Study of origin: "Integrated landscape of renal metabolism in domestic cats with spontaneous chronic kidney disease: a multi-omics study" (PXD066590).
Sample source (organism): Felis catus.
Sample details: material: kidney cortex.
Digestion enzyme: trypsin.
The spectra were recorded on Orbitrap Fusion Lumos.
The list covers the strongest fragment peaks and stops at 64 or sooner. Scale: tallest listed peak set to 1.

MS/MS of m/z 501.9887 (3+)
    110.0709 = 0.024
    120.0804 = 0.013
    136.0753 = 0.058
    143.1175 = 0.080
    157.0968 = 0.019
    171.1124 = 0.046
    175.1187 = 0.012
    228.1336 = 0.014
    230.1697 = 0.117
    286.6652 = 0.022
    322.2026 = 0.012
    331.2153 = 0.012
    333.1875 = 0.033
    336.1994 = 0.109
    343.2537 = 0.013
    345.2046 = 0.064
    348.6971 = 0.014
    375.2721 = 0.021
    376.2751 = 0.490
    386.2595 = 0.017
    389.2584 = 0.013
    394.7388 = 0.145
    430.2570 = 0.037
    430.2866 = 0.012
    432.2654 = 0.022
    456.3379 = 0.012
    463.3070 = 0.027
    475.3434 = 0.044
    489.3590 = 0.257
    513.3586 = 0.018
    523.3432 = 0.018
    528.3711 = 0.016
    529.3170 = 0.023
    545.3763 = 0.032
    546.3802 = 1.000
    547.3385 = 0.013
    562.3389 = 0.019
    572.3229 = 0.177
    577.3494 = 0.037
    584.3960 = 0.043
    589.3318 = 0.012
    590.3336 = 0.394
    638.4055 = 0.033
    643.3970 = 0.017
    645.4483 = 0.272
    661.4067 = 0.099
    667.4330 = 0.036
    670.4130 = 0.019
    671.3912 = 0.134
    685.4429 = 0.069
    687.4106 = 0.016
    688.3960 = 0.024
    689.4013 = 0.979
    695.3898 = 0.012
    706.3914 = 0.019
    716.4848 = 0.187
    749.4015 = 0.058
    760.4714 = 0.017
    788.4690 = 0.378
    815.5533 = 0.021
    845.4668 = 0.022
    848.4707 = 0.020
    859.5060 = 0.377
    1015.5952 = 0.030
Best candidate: (tmt)-TTASVVAVGLK(tmt) [confident, 99%]
Mods: a TMT 6/10/11-plex tag on the N-terminus and a TMT 6/10/11-plex tag on K11 | Chemical formula: C62[13C]8H124N14[15N]2O19 | Monoisotopic mass: 1502.9438 Da | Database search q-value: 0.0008 | Protein: enoyl-CoA hydratase (HADHA, A0ABI7XMS2) | Location: 521-531 | Cleavage: one end was not made by the enzyme | Residues whose order the peaks leave open: A3-S4
Fragment annotation:
  546.3802 y3
  689.4013 b5
  376.2751 y1
  590.3336 b4
  788.4690 b6
  859.5060 b7
  645.4483 y4
  489.3590 y2
  716.4848 y5
  572.3229 b4-H2O
  671.3912 b5-H2O
  230.1697 whole tag
  661.4067 a5
  143.1175 internal VA-CO
  171.1124 internal VA
  1015.5952 b9
  432.2654 b2
  815.5533 y6
  157.0968 internal VG
  562.3389 a4
  760.4714 a6
  528.3711 y3-H2O
  228.1336 internal AVG
  331.2153 b1